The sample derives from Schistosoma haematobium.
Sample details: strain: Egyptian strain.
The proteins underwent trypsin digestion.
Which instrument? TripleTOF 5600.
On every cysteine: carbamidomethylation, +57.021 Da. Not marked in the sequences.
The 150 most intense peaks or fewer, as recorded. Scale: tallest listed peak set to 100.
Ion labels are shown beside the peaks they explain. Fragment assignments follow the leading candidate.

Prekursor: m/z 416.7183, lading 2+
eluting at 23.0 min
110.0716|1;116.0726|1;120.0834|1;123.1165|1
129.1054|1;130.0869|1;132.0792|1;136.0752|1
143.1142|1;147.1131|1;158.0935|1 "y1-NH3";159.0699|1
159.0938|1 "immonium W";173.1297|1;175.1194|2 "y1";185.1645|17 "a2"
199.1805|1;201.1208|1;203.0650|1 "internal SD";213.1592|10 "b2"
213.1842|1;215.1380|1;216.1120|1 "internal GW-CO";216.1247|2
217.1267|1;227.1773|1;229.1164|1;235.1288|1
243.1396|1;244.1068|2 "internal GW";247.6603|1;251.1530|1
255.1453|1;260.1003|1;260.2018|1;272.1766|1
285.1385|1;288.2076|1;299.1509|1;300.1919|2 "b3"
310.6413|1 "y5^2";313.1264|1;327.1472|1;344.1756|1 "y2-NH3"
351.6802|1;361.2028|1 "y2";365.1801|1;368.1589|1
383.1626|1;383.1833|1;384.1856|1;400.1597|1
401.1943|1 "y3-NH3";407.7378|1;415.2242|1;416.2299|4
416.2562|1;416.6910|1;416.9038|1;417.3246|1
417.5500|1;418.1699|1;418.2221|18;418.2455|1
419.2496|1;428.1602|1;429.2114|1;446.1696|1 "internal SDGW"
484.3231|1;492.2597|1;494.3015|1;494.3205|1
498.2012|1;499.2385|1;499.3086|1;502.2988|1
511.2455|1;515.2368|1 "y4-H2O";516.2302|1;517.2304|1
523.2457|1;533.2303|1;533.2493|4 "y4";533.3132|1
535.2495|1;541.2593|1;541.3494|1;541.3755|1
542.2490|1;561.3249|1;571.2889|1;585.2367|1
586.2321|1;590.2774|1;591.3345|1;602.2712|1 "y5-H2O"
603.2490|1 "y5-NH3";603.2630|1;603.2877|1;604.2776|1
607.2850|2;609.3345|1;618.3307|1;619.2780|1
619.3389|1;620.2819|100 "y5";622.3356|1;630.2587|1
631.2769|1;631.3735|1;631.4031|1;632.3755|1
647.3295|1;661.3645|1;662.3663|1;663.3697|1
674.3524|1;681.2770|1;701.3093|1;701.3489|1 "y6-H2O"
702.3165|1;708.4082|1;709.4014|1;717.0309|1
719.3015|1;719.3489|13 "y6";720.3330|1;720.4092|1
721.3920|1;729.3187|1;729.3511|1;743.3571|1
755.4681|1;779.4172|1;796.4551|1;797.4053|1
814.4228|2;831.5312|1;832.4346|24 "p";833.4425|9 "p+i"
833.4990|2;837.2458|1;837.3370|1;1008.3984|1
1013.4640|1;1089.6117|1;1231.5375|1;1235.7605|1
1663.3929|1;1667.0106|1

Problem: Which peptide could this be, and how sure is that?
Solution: LVSDGWR (95%)

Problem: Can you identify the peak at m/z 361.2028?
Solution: m/z: 361.2028 | Ion: y2 | Description: the last 2 residues (WR), charge 1+

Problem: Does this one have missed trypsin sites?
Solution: No.

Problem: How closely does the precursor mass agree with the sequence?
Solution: The calculated m/z is 416.7192, so the error is -2.2 ppm.